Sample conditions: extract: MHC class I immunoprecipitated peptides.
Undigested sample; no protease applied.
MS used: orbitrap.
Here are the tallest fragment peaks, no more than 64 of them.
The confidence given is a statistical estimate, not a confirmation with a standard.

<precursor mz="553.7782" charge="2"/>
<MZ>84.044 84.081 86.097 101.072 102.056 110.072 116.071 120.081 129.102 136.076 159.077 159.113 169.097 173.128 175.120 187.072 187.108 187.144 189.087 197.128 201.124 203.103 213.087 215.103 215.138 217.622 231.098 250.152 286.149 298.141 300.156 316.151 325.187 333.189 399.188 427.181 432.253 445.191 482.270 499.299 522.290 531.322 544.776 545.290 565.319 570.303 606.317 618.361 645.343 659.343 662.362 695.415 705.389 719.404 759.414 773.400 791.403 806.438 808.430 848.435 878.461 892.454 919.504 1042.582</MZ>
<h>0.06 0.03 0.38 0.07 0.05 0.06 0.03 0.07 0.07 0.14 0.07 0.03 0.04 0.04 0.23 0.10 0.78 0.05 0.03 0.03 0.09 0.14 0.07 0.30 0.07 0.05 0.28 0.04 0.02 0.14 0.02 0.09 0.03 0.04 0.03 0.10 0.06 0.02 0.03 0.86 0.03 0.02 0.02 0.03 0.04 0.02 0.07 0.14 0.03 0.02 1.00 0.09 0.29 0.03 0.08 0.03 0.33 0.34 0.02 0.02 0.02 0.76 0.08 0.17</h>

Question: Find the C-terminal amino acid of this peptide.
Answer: R (arginine).

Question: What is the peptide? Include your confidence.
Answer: DVTEYPVQR (99%)

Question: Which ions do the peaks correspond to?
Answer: 84.044 is imm(E-H2O); 101.072 is imm(Q); 102.056 is imm(E); 136.076 is imm(Y); 173.128 is internal VT-CO; 175.120 is y1; 187.108 is a2; 197.128 is internal PV; 201.124 is internal VT; 203.103 is internal TE-CO; 213.087 is internal TE-H2O; 215.103 is b2; 231.098 is internal TE; 250.152 is y4(2+); 286.149 is y2-NH3; 298.141 is b3-H2O; 316.151 is b3; 325.187 is internal PVQ; 427.181 is b4-H2O; 445.191 is b4; 482.270 is y4-NH3; 499.299 is y4; 544.776 is precursor-H2O(2+); 645.343 is y5-NH3; 662.362 is y5; 773.400 is y6-H2O; 791.403 is y6; 892.454 is y7

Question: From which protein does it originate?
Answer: Myosin phosphatase Rho-interacting protein (MPRIP, Q6WCQ1), residues 440 to 448.